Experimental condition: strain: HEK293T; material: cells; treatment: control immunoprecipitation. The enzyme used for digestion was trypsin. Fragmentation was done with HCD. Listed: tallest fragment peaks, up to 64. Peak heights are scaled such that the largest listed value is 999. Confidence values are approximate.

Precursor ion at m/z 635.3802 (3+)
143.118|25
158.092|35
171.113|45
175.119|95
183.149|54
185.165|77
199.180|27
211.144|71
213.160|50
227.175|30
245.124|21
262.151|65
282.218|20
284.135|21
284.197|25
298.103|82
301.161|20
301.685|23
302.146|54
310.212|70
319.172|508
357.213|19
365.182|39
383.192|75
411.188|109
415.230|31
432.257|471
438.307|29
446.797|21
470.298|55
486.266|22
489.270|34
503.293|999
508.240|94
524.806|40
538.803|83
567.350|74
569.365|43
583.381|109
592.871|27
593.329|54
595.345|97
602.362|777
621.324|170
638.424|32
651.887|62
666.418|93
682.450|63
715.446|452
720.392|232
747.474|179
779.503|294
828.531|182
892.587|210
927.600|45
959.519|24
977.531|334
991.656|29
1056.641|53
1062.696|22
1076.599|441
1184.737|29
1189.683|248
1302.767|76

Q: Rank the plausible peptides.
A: (pyro)-QGELPLVKEVLLVALGSR
Assignment confidence: firm, 99%

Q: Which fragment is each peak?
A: 175.119 -> y1, 262.151 -> y2, 319.172 -> y3, 432.257 -> y4, 503.293 -> y5, 602.362 -> y6, 301.685 -> y6 2+, 715.446 -> y7, 828.531 -> y8, 927.600 -> y9, 1056.641 -> y10, 1184.737 -> y11, 592.871 -> y11 2+, 747.474 -> y14 2+, 298.103 -> b3, 411.188 -> b4, 508.240 -> b5, 621.324 -> b6, 720.392 -> b7, 977.531 -> b9, 489.270 -> b9 2+, 1076.599 -> b10, 538.803 -> b10 2+, 1189.683 -> b11, 595.345 -> b11 2+, 1302.767 -> b12, 651.887 -> b12 2+, 158.092 -> y1-NH3, 245.124 -> y2-NH3, 301.161 -> y3-H2O, 302.146 -> y3-NH3, 415.230 -> y4-NH3, 486.266 -> y5-NH3, 959.519 -> b9-H2O, 383.192 -> a4, 593.329 -> a6, 143.118 -> int VA-CO, 171.113 -> int VA, 183.149 -> int LP-CO, 185.165 -> int LV-CO, 199.180 -> int LL-CO, 211.144 -> int LP, 213.160 -> int LV, 227.175 -> int LL, 284.197 -> int LVA, 310.212 -> int PLV, 357.213 -> int VKE, 438.307 -> int PLVK, 470.298 -> int LVKE, 567.350 -> int PLVKE, 666.418 -> int PLVKEV

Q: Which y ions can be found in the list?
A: y1, y2, y3, y4, y5, y6, y7, y8, y9, y10, y11 and y14.

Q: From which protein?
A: Cleavage and polyadenylation specificity factor subunit 1 (CPSF1, Q10570), residues 840 to 857.

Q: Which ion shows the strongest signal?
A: The peak at m/z 503.293 belongs to y5, i.e. the last 5 residues (ALGSR), charge 1+.